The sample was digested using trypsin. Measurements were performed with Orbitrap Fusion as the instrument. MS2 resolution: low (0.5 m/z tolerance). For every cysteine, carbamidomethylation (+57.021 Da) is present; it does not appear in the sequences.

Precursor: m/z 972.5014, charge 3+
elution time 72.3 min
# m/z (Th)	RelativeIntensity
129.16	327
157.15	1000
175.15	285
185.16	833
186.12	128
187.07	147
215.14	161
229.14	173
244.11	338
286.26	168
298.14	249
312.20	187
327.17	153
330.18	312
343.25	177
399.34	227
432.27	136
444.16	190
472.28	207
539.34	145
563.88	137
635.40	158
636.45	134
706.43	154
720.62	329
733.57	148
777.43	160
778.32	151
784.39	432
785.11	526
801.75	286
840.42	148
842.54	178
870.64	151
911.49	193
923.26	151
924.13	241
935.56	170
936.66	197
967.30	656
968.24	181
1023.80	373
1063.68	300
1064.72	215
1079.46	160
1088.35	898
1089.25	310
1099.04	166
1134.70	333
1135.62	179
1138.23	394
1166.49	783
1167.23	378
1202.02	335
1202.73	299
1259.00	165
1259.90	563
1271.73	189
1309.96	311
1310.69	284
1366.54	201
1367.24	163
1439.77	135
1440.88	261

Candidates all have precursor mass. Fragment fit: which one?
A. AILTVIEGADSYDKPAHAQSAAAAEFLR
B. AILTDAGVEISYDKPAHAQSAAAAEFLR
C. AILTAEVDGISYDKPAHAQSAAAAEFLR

Choose B, AILTDAGVEISYDKPAHAQSAAAAEFLR. Count the b and y ions that match: 22 for A, 26 for B and 23 for C.

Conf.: 0.99
Annotation: y1 +R = 175.15, y5 = 635.40, y6 +A = 706.43, y7 +A = 777.43, y9 +SA = 935.56, y10 +Q = 1063.68, y11 +A = 1134.70, y12 +H = 1271.73, y14 +PA = 1439.77, y14^2 = 720.62, y15^2 +K = 784.39, y18^2 +SYD = 967.30, y19^2 +I = 1023.80, y20^2 +E = 1088.35, y22^2 +GV = 1166.49, y23^2 +A = 1202.02, y23^3 = 801.75, y24^2 +D = 1259.00, y25^2 +T = 1309.96, y26^2 +L = 1366.54, y26^3 = 911.49, b2 +AI = 185.16, b3 +L = 298.14, b4 +T = 399.34, b9 = 870.64, a2 or y1-H2O = 157.15, y10 isotope = 1064.72, y11 isotope = 1135.62